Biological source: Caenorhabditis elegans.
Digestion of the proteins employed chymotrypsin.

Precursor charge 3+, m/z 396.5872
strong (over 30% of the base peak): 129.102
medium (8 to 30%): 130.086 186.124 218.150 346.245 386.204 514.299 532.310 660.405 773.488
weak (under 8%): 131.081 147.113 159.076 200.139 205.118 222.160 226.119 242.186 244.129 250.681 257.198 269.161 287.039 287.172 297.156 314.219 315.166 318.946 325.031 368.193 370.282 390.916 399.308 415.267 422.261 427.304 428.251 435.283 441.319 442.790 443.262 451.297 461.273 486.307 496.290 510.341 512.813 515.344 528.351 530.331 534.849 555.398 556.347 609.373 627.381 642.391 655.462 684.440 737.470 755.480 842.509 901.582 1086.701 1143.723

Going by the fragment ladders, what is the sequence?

The 3+ precursor ion, m/z 396.5872, has neutral mass 1186.740 Da.

y ions, from the C-terminus, starting at water plus a proton (19.018):
y1 147.113: +128.095 = K
y2 218.150: +71.037 = A
y3 346.245: +128.095 = K
y4 461.273: +115.028 = D
y5 532.310: +71.037 = A
y6 660.405: +128.095 = K
y7 773.488: +113.083 = L/I
y8 901.582: +128.094 = K
y10 1086.701: +185.119 = maybe G + K; order not shown
Final y -> MH+: 101.05 = T

b ions read from the N-terminal end; the starting point is a proton (1.007):
b2 159.076: +158.069 = maybe A + S, or G + T; order not shown
b3 287.172: +128.096 = K
b4 415.267: +128.095 = K
b5 528.351: +113.084 = L/I
b(n) 842.509: +314.158 = maybe K + W; order not shown
From the final b ion to the full peptide (MH+, water subtracted): 327.23 = residues not identified by this step

The complement of y 1086.701 lies 57.02 from b 159.076: G

Calculated mass 1186.740 Da; matched peptide TGKKIKADKAK. Caveat: nothing in these steps tells L from I.

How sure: high
Fragment ions:
129.102	y1-H2O
130.086	y1-NH3
131.081	a2
147.113	y1
159.076	b2
186.124	internal GK
200.139	y2-H2O
218.150	y2
242.186	internal KI
244.129	internal DK
257.198	internal KK
269.161	b3-H2O
287.172	b3
314.219	internal GKK
315.166	internal KAD
346.245	y3
370.282	internal KKI
386.204	internal ADKA
390.916	precursor-NH3 3+
415.267	b4
427.304	internal GKKI
428.251	internal IKAD
441.319	internal KIKA
443.262	y4-H2O
451.297	y8 2+
461.273	y4
510.341	b5-H2O
512.813	b10-NH3 2+
514.299	y5-H2O
515.344	y9 2+
528.351	b5
532.310	y5
534.849	y10-H2O 2+
642.391	y6-H2O
660.405	y6
755.480	y7-H2O
773.488	y7
842.509	b8
901.582	y8
1086.701	y10